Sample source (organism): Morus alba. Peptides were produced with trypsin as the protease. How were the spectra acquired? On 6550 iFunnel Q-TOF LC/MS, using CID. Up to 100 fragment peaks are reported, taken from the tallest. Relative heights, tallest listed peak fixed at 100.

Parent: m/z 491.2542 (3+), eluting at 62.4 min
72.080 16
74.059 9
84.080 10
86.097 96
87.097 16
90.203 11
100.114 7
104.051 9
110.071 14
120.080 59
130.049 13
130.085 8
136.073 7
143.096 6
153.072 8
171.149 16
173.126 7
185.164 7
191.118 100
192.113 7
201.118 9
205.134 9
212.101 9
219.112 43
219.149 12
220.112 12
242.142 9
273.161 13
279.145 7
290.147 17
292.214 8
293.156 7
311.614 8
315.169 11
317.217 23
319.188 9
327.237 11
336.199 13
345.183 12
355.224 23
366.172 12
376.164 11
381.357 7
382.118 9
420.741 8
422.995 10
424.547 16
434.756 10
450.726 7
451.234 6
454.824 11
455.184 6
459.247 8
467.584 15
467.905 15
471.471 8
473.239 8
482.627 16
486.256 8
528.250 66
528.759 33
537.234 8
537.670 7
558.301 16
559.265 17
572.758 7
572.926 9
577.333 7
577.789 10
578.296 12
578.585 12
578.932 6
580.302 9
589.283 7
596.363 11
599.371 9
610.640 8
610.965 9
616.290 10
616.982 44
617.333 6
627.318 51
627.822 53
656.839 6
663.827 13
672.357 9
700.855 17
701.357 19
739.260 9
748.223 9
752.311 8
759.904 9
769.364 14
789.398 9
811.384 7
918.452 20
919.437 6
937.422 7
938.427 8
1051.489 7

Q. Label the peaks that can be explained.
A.
317.217: y3 +LGK
789.398: y7
918.452: y8 +E
528.250: y9 2+ +H
577.789: y10 2+ +V
627.318: y11 2+ +V
700.855: y12 2+ +F
219.112: b2 +AF
130.085: y1-NH3
450.726: y8-H2O 2+
191.118: a2
72.080: imm. V
84.080: imm. K-NH3
86.097: imm. L/I
110.071: imm. H
120.080: imm. F
627.822: y11 2+ isotope
701.357: y12 2+ isotope

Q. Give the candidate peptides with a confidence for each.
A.
1) AFVVHELEDDLGK | 0.99

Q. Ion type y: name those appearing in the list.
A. y3, y7, y8, y9, y10, y11 and y12.

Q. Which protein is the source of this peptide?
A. superoxide dismutase (L484_011779, W9SBU2, Morus notabilis), residues 185 to 197.